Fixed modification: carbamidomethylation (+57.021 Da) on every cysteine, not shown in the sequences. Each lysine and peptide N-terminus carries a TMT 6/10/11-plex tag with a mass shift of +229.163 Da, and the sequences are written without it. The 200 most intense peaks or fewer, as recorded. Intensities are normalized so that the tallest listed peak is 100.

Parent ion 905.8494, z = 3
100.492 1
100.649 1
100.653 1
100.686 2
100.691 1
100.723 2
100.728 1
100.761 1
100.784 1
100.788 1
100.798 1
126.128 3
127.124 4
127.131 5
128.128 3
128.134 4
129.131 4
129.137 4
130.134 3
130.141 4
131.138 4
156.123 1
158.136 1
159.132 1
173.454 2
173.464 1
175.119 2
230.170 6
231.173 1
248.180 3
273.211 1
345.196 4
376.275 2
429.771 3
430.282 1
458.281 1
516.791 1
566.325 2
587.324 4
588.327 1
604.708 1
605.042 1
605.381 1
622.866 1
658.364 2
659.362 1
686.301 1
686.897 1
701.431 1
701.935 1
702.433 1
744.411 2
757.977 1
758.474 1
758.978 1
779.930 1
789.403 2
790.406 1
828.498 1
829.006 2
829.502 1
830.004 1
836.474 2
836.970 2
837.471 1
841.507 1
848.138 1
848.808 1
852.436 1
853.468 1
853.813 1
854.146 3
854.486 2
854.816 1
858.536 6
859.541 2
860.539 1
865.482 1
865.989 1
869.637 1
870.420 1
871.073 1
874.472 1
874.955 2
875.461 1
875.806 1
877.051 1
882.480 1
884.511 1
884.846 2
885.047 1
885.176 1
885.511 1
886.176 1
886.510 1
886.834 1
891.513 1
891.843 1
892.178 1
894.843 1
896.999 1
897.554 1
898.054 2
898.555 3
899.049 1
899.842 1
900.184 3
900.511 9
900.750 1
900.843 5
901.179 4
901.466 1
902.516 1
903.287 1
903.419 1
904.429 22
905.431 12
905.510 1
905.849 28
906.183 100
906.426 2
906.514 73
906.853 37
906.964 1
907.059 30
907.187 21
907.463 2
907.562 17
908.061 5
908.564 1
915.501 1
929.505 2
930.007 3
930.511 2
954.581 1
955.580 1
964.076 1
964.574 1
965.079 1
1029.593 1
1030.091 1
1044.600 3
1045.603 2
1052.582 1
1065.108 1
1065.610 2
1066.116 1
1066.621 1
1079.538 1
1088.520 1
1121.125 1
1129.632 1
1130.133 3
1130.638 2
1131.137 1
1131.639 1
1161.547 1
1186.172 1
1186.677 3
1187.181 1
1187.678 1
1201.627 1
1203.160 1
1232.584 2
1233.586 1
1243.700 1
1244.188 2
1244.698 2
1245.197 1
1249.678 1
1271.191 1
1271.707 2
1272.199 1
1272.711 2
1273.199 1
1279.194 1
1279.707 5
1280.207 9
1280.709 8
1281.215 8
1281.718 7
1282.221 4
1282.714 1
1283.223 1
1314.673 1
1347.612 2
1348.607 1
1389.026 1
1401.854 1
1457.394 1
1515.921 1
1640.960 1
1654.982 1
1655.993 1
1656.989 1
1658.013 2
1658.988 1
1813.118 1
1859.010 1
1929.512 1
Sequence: DIEAMDPSILKGEPATGKR
ID confidence: firm, 99%
Next best: none found
Modified residues: only the fixed ones | Monoisotopic mass: 2714.5245 Da | Precursor mass error: +0.7 ppm | Intensity explained: 24% | Protein match: Vesicle-fusing ATPase (NSF, P46459) | Residues: 151-169 | Organism: Homo sapiens | Observed mass: 2714.526 Da
Fragment matches: 126.13: reporter | 127.12: reporter | 127.13: reporter | 128.13: reporter | 128.13: reporter | 129.13: reporter | 129.14: reporter | 130.13: reporter | 130.14: reporter | 131.14: reporter | 175.12: y1 | 230.17: whole tag | 231.17: whole tag iso1 | 345.20: b1 | 429.77: y6²⁺ | 430.28: a2 | 458.28: b2 | 587.32: b3 | 588.33: b3 iso1 | 658.36: b4 | 659.36: b4 iso1 | 701.43: y9²⁺ | 701.94: y9²⁺ iso1 | 702.43: y9²⁺ iso2 | 757.98: y10²⁺ | 758.47: y10²⁺ iso1 | 758.98: y10²⁺ iso2 | 789.40: b5 | 790.41: b5 iso1 | 836.47: b11²⁺ | 836.97: b11²⁺ iso1 | 837.47: b11²⁺ iso2 | 841.51: y6-NH3 | 858.54: y6 | 859.54: y6 iso1 | 860.54: y6 iso2 | 897.55: y13-H2O²⁺ | 898.05: y13-NH3²⁺ | 898.56: y13-NH3²⁺ iso1 | 899.05: y13-NH3²⁺ iso2 | 899.84: p-H2O³⁺ | 900.18: p-H2O³⁺ iso1 | 905.85: p³⁺ | 929.51: b13²⁺ | 930.01: b13²⁺ iso1 | 930.51: b13²⁺ iso2 | 964.08: y14²⁺ | 964.57: y14²⁺ iso1 | 965.08: y14²⁺ iso2 | 1029.59: y15²⁺ | 1030.09: y15²⁺ iso1 | 1044.60: y8 | 1045.60: y8 iso1 | 1065.11: y16²⁺ | 1088.52: b8 | 1121.13: y17-NH3²⁺ | 1129.63: y17²⁺ | 1130.13: y17²⁺ iso1 | 1130.64: y17²⁺ iso2 | 1131.14: y17²⁺ iso3 | 1186.17: y18²⁺ | 1186.68: y18²⁺ iso1 | 1187.18: y18²⁺ iso2 | 1187.68: y18²⁺ iso3 | 1314.67: b10 | 1401.85: y9

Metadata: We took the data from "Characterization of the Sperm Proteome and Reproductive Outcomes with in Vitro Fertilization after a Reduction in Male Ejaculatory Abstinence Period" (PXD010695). The sample derives from Homo sapiens. Conditions of this sample: material: sperm from semen; clinical group: normal. Digest: trypsin. Fragmentation: HCD; instrument: Orbitrap Fusion.